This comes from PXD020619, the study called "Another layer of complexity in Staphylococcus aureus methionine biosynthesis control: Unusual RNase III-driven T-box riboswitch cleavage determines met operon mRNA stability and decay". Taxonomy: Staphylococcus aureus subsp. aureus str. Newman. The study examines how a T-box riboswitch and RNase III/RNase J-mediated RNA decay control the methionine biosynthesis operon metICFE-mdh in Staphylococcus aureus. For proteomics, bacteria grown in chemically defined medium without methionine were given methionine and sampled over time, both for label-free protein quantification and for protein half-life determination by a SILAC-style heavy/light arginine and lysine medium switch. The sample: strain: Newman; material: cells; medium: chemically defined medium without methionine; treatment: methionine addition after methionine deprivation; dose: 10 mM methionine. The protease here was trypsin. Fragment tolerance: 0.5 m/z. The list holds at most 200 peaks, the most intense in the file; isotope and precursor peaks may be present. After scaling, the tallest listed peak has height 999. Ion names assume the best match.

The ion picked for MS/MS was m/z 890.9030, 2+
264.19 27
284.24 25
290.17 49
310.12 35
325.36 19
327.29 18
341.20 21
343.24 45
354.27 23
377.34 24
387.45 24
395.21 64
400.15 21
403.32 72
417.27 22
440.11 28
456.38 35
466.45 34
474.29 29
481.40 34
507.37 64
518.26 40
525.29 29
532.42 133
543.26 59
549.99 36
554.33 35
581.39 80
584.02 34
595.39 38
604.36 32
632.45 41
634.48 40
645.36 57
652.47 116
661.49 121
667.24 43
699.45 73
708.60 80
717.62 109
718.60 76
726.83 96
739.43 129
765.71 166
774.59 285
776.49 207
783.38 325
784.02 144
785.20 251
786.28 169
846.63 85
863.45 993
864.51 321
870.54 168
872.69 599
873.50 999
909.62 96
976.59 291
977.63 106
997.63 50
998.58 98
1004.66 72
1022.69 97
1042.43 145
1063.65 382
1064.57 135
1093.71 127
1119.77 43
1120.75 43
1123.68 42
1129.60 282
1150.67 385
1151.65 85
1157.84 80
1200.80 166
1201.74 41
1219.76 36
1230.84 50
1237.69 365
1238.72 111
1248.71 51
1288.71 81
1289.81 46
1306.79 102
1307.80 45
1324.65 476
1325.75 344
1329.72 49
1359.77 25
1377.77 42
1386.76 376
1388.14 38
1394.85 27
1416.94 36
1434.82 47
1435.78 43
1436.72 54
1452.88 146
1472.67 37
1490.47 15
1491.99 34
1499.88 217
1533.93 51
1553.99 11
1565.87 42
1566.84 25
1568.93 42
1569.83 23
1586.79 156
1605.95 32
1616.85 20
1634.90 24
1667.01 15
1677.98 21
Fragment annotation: 739.43: y6; 870.54: y7 +M; 998.58: y8 +Q; 1200.80: y10 +AM; 1329.72: y11 +E; 1386.76: y12 +G; 1499.88: y13 +L; 1586.79: y14 +S; 581.39: b6; 783.38: b8 +AM; 1042.43: b10 +QM; 1533.93: b14; 1634.90: b15 +T; 507.37: y4-17; 1568.93: y14-18; 785.20: y14-18^2; 264.19: b3-18; 1616.85: b15-18; 652.47: y5 or b7; 1129.60: y9 or b11; 1201.74: y10 M+1
Ranking:
1. GHSLGEAMQMSQEFTK [0.99]
Modifications: none; Molecular formula: C74H117N21O26S2; Calculated mass: 1779.7920 Da; Error: -0.3 ppm; Intensity explained: 22%; Backbone bonds with an ion: 10 of 15; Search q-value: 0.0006; Protein match: Nitrogen fixation protein NifU homolog (nifU, A0A0H3K7P3); Organism: Staphylococcus aureus; Precursor neutral mass: 1779.791 Da